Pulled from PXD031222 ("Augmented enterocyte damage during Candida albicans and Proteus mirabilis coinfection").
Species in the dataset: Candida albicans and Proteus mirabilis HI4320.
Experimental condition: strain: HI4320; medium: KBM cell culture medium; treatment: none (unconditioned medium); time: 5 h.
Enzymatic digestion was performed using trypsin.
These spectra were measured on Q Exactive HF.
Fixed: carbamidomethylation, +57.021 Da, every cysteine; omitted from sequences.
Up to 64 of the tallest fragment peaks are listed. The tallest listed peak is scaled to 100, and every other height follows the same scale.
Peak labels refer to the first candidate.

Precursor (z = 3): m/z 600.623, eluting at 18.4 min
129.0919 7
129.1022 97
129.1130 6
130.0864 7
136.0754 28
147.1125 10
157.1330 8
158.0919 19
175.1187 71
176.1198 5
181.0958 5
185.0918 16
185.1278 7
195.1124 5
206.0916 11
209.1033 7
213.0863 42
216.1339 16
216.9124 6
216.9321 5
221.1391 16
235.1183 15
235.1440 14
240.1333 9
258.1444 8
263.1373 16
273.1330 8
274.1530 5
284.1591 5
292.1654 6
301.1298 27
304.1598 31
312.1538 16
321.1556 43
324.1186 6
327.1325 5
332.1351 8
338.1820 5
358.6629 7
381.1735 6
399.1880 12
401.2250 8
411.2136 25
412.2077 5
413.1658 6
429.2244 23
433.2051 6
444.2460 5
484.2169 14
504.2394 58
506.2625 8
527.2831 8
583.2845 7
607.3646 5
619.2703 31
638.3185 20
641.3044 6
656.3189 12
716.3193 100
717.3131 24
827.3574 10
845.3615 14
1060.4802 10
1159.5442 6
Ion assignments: 175.1187 is y1 +R; 304.1598 is y2 +E; 433.2051 is y3 +E; 504.2394 is y4 +A; 619.2703 is y5 +D; 716.3193 is y6 +P; 358.6629 is y6++; 845.3615 is y7 +E; 1060.4802 is y9 +SK; 1159.5442 is y10 +V; 292.1654 is b2 +KY; 429.2244 is b3 +H; 641.3044 is b5 +PD; 321.1556 is b5++; 158.0919 is y1-NH3; 301.1298 is y5-H2O++; 827.3574 is y7-H2O; 274.1530 is b2-H2O; 411.2136 is b3-H2O; 312.1538 is b5-H2O++; 401.2250 is a3; 185.0918 is internal-PD-CO; 213.0863 is internal-PD; 216.1339 is internal-SK; 235.1183 is internal-HP; 240.1333 is internal-KE-H2O; 258.1444 is internal-KE; 399.1880 is internal-PDVS; 413.1658 is internal-EPDA; 444.2460 is internal-VSKE; 527.2831 is internal-PDVSK; 656.3189 is internal-PDVSKE; 129.1130 is imm R; 136.0754 is imm Y; 176.1198 is y1 13C
Potential peptides: {"KYHPDVSKEPDAEER": 0.99}
PTMs: none
Theoretical neutral mass: 1798.8486 Da
Intensity explained: 67%
Bonds covered: 11 of 14
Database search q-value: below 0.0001
Order not shown by the fragments: K1-Y2, P4-D5, S7-K8